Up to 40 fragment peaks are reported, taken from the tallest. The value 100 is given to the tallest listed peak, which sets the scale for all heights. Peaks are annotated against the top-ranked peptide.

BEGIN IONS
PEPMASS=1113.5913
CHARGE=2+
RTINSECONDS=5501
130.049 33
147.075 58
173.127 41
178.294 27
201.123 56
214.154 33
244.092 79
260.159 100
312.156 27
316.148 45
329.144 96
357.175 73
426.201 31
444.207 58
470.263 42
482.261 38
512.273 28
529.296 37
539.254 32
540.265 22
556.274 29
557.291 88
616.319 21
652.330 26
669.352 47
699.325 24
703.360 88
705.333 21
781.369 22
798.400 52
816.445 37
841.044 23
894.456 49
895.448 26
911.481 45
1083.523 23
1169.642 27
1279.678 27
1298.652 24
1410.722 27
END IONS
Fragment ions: 147.075: y1, 260.159: y2, 616.319: y5, 703.360: y6, 816.445: y7, 329.144: b3, 556.274: b5, 669.352: b6, 798.400: b7, 911.481: b8, 1083.523: b10, 1410.722: b13, 130.049: y1-NH3, 539.254: b5-NH3, 652.330: b6-NH3, 781.369: b7-NH3, 894.456: b8-NH3, 173.127: int IS-CO, 201.123: int IS, 244.092: int DQ, 316.148: int SLD, 357.175: int NLE, 444.207: int SLDQ
Top candidate: VNDINLEIGDLTLISLDQLQ (confidence 0.99)
PTMs: none
Theoretical neutral mass: 2225.1791 Da
Share of listed intensity explained: 68%
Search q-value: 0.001
Precursor neutral mass: 2225.168 Da
Peptide ends: one end was not made by the enzyme

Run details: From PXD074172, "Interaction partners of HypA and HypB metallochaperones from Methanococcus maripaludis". Species: Methanococcus maripaludis. Strep-tagged bait proteins purified on Strep-Tactin resin; bait-containing fractions combined and processed (some as gel bands); LC-MS/MS on Orbitrap Fusion Lumos. Sample conditions: material: Strep-Tactin affinity-purified protein complexes. Digestion protease: trypsin. The measurements were made on Orbitrap Fusion Lumos.